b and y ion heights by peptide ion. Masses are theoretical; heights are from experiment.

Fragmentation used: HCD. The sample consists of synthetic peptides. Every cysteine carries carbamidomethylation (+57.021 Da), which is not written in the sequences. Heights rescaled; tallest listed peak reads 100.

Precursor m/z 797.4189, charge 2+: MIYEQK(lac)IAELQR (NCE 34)
- 175.119 (39) (y1+)
- 245.132 (53) (b2+)
- 303.178 (19) (y2+)
- 365.216 (5) (y6++)
- 408.195 (15) (b3+)
- 416.262 (34) (y3+)
- 537.238 (9) (b4+)
- 545.304 (36) (y4+)
- 616.341 (100) (y5+)
- 675.357 (3) (y10++)
- 729.425 (95) (y6+)
- 865.412 (7) (b6+)
- 929.541 (74) (y7+)
- 1057.600 (80) (y8+)
- 1178.576 (3) (b9+)
- 1186.643 (69) (y9+)
- 1349.706 (91) (y10+)
- 1462.790 (4) (y11+)

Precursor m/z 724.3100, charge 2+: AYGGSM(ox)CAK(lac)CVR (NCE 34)
- 175.119 (100) (y1+)
- 235.108 (75) (b2+)
- 274.187 (51) (y2+)
- 292.129 (16) (b3+)
- 607.260 (23) (y10++)
- 1213.512 (25) (y10+)

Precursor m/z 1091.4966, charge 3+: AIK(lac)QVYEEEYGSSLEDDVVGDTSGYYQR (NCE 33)
- 175.119 (25) (y1+)
- 385.245 (21) (b3+)
- 466.241 (28) (y3+)
- 513.303 (10) (b4+)
- 612.372 (20) (b5+)
- 686.326 (19) (y5+)
- 773.358 (19) (y6+)
- 775.435 (12) (b6+)
- 874.405 (32) (y7+)
- 989.432 (17) (y8+)
- 1046.454 (100) (y9+)
- 1145.522 (53) (y10+)
- 1162.563 (13) (b9+)
- 1474.645 (15) (y13+)

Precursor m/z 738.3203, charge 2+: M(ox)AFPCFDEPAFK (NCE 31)
- 147.113 (24) (y1+)
- 219.080 (100) (b2+)
- 294.181 (10) (y2+)
- 365.218 (4) (y3+)
- 366.148 (77) (b3+)
- 462.271 (60) (y4+)
- 463.201 (7) (b4+)
- 555.750 (1) (y9++)
- 591.314 (17) (y5+)
- 706.341 (13) (y6+)
- 853.409 (14) (y7+)

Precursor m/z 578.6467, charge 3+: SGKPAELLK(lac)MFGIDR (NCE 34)
- 145.061 (11) (b2+)
- 175.119 (52) (y1+)
- 273.156 (5) (b3+)
- 290.146 (7) (y2+)
- 304.164 (5) (y5++)
- 403.230 (7) (y3+)
- 441.246 (4) (b5+)
- 460.251 (64) (y4+)
- 469.742 (2) (y7++)
- 570.288 (27) (b6+)
- 607.320 (97) (y5+)
- 683.372 (42) (b7+)
- 738.360 (100) (y6+)
- 796.456 (35) (b8+)
- 938.476 (45) (y7+)
- 996.572 (11) (b9+)
- 1051.560 (9) (y8+)
- 1127.613 (4) (b10+)

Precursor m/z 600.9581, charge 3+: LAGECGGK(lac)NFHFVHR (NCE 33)
- 175.119 (100) (y1+)
- 185.128 (76) (b2+)
- 242.150 (44) (b3+)
- 312.178 (79) (y2+)
- 411.246 (54) (y3+)
- 478.746 (17) (y7++)
- 558.315 (76) (y4+)
- 578.804 (14) (y8++)
- 607.315 (46) (y9++)
- 635.826 (81) (y10++)
- 695.374 (68) (y5+)
- 842.442 (39) (y6+)
- 956.485 (50) (y7+)
- 1156.601 (13) (y8+)
- 1270.644 (43) (y10+)

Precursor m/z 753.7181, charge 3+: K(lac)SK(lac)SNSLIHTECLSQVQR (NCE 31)
- 175.119 (54) (y1+)
- 288.155 (100) (b2+)
- 303.178 (22) (y2+)
- 345.177 (1) (b5++)
- 402.246 (19) (y3+)
- 445.235 (9) (b7++)
- 488.271 (72) (b3+)
- 570.306 (17) (b9++)
- 575.304 (11) (b4+)
- 617.337 (52) (y5+)
- 620.830 (32) (b10++)
- 685.352 (14) (b11++)
- 685.846 (5) (y11++)
- 689.346 (20) (b5+)
- 730.421 (9) (y6+)
- 765.367 (1) (b12++)
- 776.378 (7) (b6+)
- 821.909 (1) (b13++)
- 886.441 (16) (y15++)
- 978.988 (4) (b16++)
- 1002.547 (10) (b8+)
- 1030.016 (12) (y17++)
- 1120.542 (1) (y9+)
- 1139.605 (5) (b9+)
- 1240.653 (3) (b10+)
- 1369.696 (2) (b11+)

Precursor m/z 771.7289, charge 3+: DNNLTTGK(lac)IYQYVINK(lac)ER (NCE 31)
- 175.119 (100) (y1+)
- 230.077 (30) (b2+)
- 304.162 (16) (y2+)
- 344.120 (29) (b3+)
- 457.204 (12) (b4+)
- 497.272 (5) (y7++)
- 504.278 (13) (y3+)
- 558.252 (4) (b5+)
- 561.301 (3) (y8++)
- 618.321 (40) (y4+)
- 659.299 (1) (b6+)
- 731.405 (71) (y5+)
- 742.357 (6) (b12++)
- 799.433 (4) (y11++)
- 830.473 (48) (y6+)
- 905.455 (1) (b15++)
- 916.437 (10) (b8+)
- 985.533 (1) (y15++)
- 993.536 (20) (y7+)
- 1029.521 (10) (b9+)
- 1121.595 (7) (y8+)
- 1192.584 (2) (b10+)
- 1284.658 (13) (y9+)
- 1582.775 (4) (b13+)

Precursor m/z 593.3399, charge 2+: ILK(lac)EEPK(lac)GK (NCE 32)
- 147.113 (11) (y1+)
- 204.134 (20) (y2+)
- 227.175 (30) (b2+)
- 380.198 (3) (y6++)
- 404.250 (8) (y3+)
- 427.292 (32) (b3+)
- 480.256 (59) (y7++)
- 501.303 (100) (y4+)
- 536.798 (42) (y8++)
- 630.346 (29) (y5+)
- 685.377 (1) (b5+)
- 759.388 (88) (y6+)
- 959.504 (95) (y7+)
- 982.546 (1) (b7+)
- 1039.567 (1) (b8+)
- 1072.589 (22) (y8+)

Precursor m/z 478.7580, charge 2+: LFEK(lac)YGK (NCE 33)
- 147.113 (30) (y1+)
- 204.134 (41) (y2+)
- 261.160 (16) (b2+)
- 284.160 (4) (y4++)
- 367.198 (87) (y3+)
- 422.216 (4) (y6++)
- 567.314 (48) (y4+)
- 696.356 (100) (y5+)
- 843.425 (82) (y6+)